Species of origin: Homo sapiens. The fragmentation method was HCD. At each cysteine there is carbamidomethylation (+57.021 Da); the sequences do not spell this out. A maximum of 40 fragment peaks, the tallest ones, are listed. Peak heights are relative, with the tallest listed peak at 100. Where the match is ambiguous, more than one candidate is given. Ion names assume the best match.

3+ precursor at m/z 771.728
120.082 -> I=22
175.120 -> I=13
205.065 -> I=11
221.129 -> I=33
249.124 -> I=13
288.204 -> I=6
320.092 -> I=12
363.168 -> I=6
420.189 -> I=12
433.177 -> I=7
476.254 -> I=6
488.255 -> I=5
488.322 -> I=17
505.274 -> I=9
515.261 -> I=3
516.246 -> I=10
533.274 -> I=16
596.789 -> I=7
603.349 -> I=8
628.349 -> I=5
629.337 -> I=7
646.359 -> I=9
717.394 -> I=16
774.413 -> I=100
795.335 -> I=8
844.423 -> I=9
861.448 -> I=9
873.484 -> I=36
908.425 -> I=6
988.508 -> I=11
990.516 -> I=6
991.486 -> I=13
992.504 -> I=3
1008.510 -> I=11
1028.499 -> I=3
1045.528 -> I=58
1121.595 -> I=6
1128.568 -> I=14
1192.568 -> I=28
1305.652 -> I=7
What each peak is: 120.082 is imm. F; 175.120 is y1; 205.065 is internal M[Oxidation]G; 221.129 is a2; 249.124 is b2; 288.204 is y2; 320.092 is internal M[Oxidation]GD; 363.168 is internal TNF; 420.189 is b4; 433.177 is internal LM[Oxidation]GD; 476.254 is internal LTNF; 488.322 is y4; 515.261 is b5-H2O; 516.246 is b5-NH3; 533.274 is b5; 596.789 is y11(2+); 603.349 is y5; 628.349 is b6-H2O; 629.337 is b6-NH3; 646.359 is b6; 717.394 is y6; 774.413 is y7; 844.423 is b8-NH3; 861.448 is b8; 873.484 is y8; 988.508 is y9; 990.516 is b9-H2O; 991.486 is b9-NH3; 1008.510 is b9; 1028.499 is y10-NH3; 1045.528 is y10; 1121.595 is b10; 1128.568 is y11-CH4SO; 1192.568 is y11; 1305.652 is y12
Best match: TFGNILTNFLM[Oxidation]GDVGNDSLLR
Chance of being right: 99%
PTMs: oxidation on M11 | Monoisotopic mass: 2312.1471 Da | Intensity explained: 95% | Source protein: Rho GTPase-activating protein 29 (ARHGAP29, Q52LW3) | Taxon: Homo sapiens | Neutral mass: 2312.162 Da | Residues whose order the peaks leave open: T1-F2, G3-N4, T7-N8, S18-L19